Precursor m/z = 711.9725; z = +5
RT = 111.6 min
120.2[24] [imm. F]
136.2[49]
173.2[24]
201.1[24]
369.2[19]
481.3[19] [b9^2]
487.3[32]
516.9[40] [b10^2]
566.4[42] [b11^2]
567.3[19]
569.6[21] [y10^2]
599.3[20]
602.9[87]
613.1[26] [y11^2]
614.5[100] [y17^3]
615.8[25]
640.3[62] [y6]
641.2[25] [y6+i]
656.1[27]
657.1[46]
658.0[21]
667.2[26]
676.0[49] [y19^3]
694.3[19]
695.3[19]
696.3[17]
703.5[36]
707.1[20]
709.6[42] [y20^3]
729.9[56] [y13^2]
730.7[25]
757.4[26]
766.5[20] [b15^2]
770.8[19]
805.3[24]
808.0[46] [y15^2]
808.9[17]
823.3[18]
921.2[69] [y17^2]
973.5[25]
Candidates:
1) VDALHC[Carbamidomethyl]PPAAVVTVTPSPEGVFSSLQAK[Carbamidomethyl]PSPSPR, probability 0.35
Measured neutral mass: 3554.826 Da

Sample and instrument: Digested with trypsin. MS/MS fragmentation: HCD. MS2 resolution: low (0.5 m/z tolerance).